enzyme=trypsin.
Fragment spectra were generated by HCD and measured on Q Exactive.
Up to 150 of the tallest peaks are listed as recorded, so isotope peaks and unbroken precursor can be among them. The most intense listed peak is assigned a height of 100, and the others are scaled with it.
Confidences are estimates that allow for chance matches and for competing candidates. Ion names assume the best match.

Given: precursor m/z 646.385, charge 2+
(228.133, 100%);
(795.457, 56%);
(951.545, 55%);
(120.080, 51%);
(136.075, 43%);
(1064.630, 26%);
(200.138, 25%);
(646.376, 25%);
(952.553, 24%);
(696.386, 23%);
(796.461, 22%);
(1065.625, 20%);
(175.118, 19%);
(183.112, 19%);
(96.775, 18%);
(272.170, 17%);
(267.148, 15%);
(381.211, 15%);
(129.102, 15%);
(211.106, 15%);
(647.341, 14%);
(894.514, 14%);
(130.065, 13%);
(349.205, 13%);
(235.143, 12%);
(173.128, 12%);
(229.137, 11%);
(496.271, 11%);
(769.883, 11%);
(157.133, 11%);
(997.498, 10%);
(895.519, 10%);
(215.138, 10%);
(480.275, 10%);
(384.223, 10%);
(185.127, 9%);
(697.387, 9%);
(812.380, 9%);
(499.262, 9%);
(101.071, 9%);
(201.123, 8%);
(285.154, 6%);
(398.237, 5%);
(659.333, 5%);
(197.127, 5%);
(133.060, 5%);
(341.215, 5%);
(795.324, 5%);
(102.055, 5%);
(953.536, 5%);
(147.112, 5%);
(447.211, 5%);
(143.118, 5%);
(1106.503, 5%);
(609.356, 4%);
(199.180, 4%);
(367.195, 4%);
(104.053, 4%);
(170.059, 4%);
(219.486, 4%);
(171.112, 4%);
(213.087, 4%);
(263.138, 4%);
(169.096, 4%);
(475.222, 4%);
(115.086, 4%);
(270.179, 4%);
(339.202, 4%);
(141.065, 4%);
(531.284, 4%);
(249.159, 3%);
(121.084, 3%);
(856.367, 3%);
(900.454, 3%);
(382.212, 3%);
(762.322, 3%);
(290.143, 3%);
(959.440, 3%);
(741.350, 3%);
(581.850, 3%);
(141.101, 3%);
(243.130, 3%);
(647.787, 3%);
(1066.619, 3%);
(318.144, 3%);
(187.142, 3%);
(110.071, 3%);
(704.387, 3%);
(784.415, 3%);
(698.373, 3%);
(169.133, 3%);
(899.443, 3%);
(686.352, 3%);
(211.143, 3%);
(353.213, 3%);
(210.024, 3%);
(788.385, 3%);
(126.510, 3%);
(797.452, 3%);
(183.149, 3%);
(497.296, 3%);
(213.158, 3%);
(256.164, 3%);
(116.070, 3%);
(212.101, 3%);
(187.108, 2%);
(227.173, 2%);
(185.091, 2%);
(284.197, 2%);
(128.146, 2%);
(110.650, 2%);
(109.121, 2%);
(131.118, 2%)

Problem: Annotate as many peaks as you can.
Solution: y1 +K = 147.112; y3 +TT = 349.205; y4 +F = 496.271; y5 +L = 609.356; y6 +S = 696.386; y7 +V = 795.457; y8 +V = 894.514; y9 +G = 951.545; y10 +L = 1064.630; b2 +LN = 228.133; b3 +L = 341.215; b4 +G = 398.237; b5 +V = 497.296; y1-H2O = 129.102; b2-NH3 = 211.106; b4-NH3 = 381.211; b5-NH3 = 480.275; a2 = 200.138; p 2+ = 646.376; internal-LG-CO = 143.118; internal-VS-H2O = 169.096; internal-LG = 171.112; internal-SL-CO = 173.128; internal-SL-H2O = 183.112; internal-VS = 187.108; internal-SL = 201.123; internal-GVV = 256.164; internal-LGV = 270.179; internal-NLG = 285.154; internal-NLGV = 384.223; Imm-F = 120.080; Imm-F M+1 = 121.084; b2 M+1 = 229.137; b4-NH3 M+1 = 382.212; y6 M+1 = 697.387; y7 M+1 = 796.461; y8 M+1 = 895.519; y9 M+1 = 952.553; y10 M+1 = 1065.625

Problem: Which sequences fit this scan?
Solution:
- LNLGVVSLFTTK (prob. 0.99)

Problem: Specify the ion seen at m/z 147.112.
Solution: The peak at m/z 147.112 is the ion y1, which here means the last residue (K), charge 1+.